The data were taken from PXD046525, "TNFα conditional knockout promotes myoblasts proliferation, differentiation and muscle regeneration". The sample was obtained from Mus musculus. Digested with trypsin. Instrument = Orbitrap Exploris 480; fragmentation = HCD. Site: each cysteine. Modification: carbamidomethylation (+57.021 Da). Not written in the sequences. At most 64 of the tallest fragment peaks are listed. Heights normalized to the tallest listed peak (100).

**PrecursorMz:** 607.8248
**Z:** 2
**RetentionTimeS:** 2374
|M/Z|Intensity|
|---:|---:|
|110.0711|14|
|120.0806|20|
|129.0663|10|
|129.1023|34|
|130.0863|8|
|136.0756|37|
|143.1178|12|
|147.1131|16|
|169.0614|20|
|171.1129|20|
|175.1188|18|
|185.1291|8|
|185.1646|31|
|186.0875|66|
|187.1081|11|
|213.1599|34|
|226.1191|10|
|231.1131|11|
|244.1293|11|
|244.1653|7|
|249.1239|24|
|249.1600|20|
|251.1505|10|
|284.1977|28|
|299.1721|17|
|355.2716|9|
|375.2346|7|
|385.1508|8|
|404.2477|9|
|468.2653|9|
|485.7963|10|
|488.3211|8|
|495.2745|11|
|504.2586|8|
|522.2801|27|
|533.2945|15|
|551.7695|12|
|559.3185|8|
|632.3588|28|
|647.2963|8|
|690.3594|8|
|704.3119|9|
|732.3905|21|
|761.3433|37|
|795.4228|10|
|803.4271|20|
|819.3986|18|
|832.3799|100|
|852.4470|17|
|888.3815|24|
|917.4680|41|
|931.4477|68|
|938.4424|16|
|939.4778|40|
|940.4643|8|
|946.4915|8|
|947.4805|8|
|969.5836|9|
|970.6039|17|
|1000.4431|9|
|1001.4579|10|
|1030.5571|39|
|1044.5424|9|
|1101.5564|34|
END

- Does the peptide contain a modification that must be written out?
  The answer is no.

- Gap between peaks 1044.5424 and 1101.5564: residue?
  The spacing of 57.0140 matches glycine (G), whose residue mass is 57.0215.

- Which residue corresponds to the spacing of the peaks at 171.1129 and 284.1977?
  The separation is 113.0848, consistent with leucine or isoleucine (L/I) at residue mass 113.0841.

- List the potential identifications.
  IGIVANDDLER
Posterior probability: 0.99
Other candidates: -

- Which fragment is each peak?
  - y1, 175.1188
- y5, 647.2963
- y6, 761.3433
- y7, 832.3799
- y8, 931.4477
- y9, 1044.5424
- y10, 1101.5564
- b2, 171.1129
- b3, 284.1977
- a2, 143.1178
Apparently also in the isolation window: EFSGYVESGLK (2+, m/z 608.30): y1 147.1131, y4 404.2477, y5 533.2945, y6 632.3588, y7 795.4228, y8 852.4470, y9 939.4778